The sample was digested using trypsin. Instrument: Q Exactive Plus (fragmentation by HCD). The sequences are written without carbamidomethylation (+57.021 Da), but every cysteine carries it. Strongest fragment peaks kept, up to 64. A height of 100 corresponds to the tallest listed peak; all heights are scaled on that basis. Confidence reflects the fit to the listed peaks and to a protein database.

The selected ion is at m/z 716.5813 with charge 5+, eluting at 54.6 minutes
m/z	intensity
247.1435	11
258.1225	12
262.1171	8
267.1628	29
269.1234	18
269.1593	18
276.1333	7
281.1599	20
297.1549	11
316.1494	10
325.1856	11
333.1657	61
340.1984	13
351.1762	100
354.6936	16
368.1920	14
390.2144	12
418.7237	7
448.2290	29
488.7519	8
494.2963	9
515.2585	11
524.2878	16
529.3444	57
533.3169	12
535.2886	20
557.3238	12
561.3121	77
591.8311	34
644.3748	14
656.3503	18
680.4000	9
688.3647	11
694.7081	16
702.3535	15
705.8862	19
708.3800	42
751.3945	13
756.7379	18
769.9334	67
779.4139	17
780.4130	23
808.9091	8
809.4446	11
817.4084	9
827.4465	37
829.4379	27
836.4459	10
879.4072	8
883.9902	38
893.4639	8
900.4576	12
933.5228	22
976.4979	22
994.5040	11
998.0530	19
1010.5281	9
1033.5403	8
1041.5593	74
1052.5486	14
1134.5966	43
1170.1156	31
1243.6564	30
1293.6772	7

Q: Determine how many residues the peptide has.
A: Number of residues: 33.

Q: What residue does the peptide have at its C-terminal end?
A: R, arginine.

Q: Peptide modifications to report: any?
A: Yes, record deamidation on Q27.

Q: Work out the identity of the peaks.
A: y5 at 529.3444, y6 +D at 644.3748, y15 2+ at 827.4465, y16 2+ +L at 883.9902, y17 2+ +V at 933.5228, y18 2+ +E at 998.0530, y19 2+ +S at 1041.5593, y19 3+ at 694.7081, y20 2+ +W at 1134.5966, y20 3+ at 756.7379, y21 2+ +A at 1170.1156, y21 3+ at 780.4130, y22 2+ +F at 1243.6564, y22 3+ at 829.4379, b3 +HVN at 351.1762, b4 +P at 448.2290, b5 +L at 561.3121, b5 2+ at 281.1599, b6 +F at 708.3800, b6 2+ at 354.6936, b7 +A at 779.4139, b7 2+ at 390.2144, b8 +G at 836.4459, b8 2+ at 418.7237, b9 +G at 893.4639, b10 +T at 994.5040, b13 2+ +VFA at 656.3503, b3-H2O at 333.1657, b10-H2O at 976.4979, b10-H2O 2+ at 488.7519, b13-H2O at 1293.6772, a5 at 533.3169, int. VF at 247.1435, int. AW at 258.1225, int. FAG at 276.1333, int. SEV at 316.1494, int. NPL at 325.1856

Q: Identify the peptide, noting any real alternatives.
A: HVNPLFAGGTVFAWSEVLEKAEIPGRQ[Deamidated]DIGALR
Match probability: 85%